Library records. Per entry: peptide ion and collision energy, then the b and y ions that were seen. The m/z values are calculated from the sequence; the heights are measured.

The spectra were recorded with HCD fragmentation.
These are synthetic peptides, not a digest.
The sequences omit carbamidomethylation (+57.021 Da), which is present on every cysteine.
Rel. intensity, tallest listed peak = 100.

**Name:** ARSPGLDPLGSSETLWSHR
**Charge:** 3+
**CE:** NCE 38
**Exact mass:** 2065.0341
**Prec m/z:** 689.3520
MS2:
158.092 <6%> [b3²⁺]
175.119 <30%> [y1]
312.178 <4%> [y2]
315.178 <6%> [b3]
349.185 <5%> [b7²⁺]
397.711 <7%> [b8²⁺]
399.210 <13%> [y3]
469.252 <11%> [b5]
482.764 <3%> [b10²⁺]
582.336 <14%> [b6]
585.289 <23%> [y4]
685.347 <4%> [y12²⁺]
697.363 <100%> [b7]
698.373 <33%> [y5]
794.416 <6%> [b8]
799.421 <21%> [y6]
907.500 <8%> [b9]
928.464 <9%> [y7]
964.521 <4%> [b10]
1015.496 <13%> [y8]
1102.528 <10%> [y9]
1159.549 <33%> [y10]
1272.633 <4%> [y11]

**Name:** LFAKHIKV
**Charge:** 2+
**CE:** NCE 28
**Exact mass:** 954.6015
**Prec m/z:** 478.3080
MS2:
118.086 <4%> [y1]
246.181 <34%> [y2]
261.160 <38%> [b2]
312.713 <1%> [y5²⁺]
332.197 <6%> [b3]
348.232 <13%> [y6²⁺]
359.265 <8%> [y3]
419.769 <67%> [b7²⁺]
421.766 <57%> [y7²⁺]
460.292 <7%> [b4]
496.324 <24%> [y4]
597.351 <26%> [b5]
624.419 <17%> [y5]
695.456 <100%> [y6]
710.435 <46%> [b6]
838.530 <2%> [b7]
842.525 <33%> [y7]

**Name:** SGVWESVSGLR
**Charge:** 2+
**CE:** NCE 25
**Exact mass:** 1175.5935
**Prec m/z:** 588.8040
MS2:
145.061 <4%> [b2]
175.119 <5%> [y1]
244.129 <31%> [b3]
288.203 <2%> [y2]
345.224 <14%> [y3]
430.208 <24%> [b4]
432.257 <30%> [y4]
467.243 <56%> [y8²⁺]
516.777 <11%> [y9²⁺]
531.325 <18%> [y5]
559.251 <20%> [b5]
618.357 <90%> [y6]
646.283 <4%> [b6]
745.352 <3%> [b7]
747.400 <89%> [y7]
832.384 <2%> [b8]
933.479 <100%> [y8]
1032.547 <2%> [y9]

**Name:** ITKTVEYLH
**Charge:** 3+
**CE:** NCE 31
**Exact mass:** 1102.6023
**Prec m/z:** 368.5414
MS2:
156.077 <100%> [y1]
215.139 <2%> [b2]
269.161 <33%> [y2]
432.224 <15%> [y3]
444.282 <2%> [b4]
445.243 <9%> [y7²⁺]
495.766 <7%> [y8²⁺]
561.267 <14%> [y4]
660.335 <13%> [y5]
761.383 <33%> [y6]
835.456 <1%> [b7]

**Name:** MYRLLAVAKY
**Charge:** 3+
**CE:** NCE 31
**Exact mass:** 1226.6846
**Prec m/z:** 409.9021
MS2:
182.081 <66%> [y1]
226.110 <9%> [b3²⁺]
240.644 <3%> [y4²⁺]
276.163 <3%> [y5²⁺]
282.652 <13%> [b4²⁺]
295.111 <4%> [b2]
310.176 <100%> [y2]
381.213 <84%> [y3]
451.212 <68%> [b3]
467.298 <31%> [y8²⁺]
480.282 <34%> [y4]
523.813 <3%> [b9²⁺]
548.829 <56%> [y9²⁺]
551.319 <46%> [y5]
564.296 <59%> [b4]
664.403 <5%> [y6]
677.380 <41%> [b5]
748.417 <47%> [b6]
847.486 <8%> [b7]
918.523 <7%> [b8]
933.588 <3%> [y8]

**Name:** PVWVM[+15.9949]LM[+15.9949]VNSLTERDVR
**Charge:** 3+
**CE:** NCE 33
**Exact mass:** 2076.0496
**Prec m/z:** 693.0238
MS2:
175.119 <17%> [y1]
197.128 <34%> [b2]
273.161 <2%> [y4²⁺]
274.187 <100%> [y2]
383.208 <21%> [b3]
389.214 <2%> [y3]
482.276 <5%> [b4]
488.265 <2%> [y8²⁺]
545.315 <4%> [y4]
594.820 <3%> [y10²⁺]
629.312 <4%> [b5]
668.338 <5%> [y11²⁺]
724.880 <9%> [y12²⁺]
775.406 <3%> [y6]
798.398 <13%> [y13²⁺]
844.929 <1%> [b14²⁺]
847.932 <10%> [y14²⁺]
902.442 <1%> [b15²⁺]
940.971 <14%> [y15²⁺]
975.522 <1%> [y8]
990.506 <4%> [y16²⁺]

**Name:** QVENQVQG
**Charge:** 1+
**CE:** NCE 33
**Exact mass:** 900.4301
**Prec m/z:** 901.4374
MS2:
204.098 <18%> [y2]
228.134 <49%> [b2]
303.166 <14%> [y3]
357.177 <37%> [b3]
471.220 <100%> [b4]
599.278 <61%> [b5]
698.347 <25%> [b6]

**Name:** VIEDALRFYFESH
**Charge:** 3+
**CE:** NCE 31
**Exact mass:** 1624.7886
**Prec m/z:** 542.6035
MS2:
156.077 <33%> [y1]
213.160 <16%> [b2]
243.109 <24%> [y2]
372.151 <4%> [y3]
519.220 <7%> [y4]
549.772 <2%> [y8²⁺]
585.291 <16%> [y9²⁺]
642.804 <15%> [y10²⁺]
707.325 <100%> [y11²⁺]
763.867 <29%> [y12²⁺]
797.452 <2%> [b7]
1284.601 <3%> [y10]

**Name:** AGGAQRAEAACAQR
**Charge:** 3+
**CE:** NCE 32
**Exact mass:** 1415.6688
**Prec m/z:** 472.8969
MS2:
129.066 <12%> [b2]
175.119 <6%> [y1]
186.087 <7%> [b3]
257.124 <1%> [b4]
267.626 <3%> [y4²⁺]
303.178 <3%> [y2]
371.186 <3%> [b8²⁺]
374.215 <12%> [y3]
406.704 <2%> [b9²⁺]
516.754 <5%> [y9²⁺]
534.245 <22%> [y4]
541.284 <2%> [b6]
580.783 <20%> [y10²⁺]
605.282 <13%> [y5]
612.321 <2%> [b7]
616.302 <13%> [y11²⁺]
644.812 <65%> [y12²⁺]
673.323 <100%> [y13²⁺]
676.320 <12%> [y6]
741.364 <7%> [b8]
805.362 <3%> [y7]
812.401 <5%> [b9]
876.399 <3%> [y8]
883.438 <2%> [b10]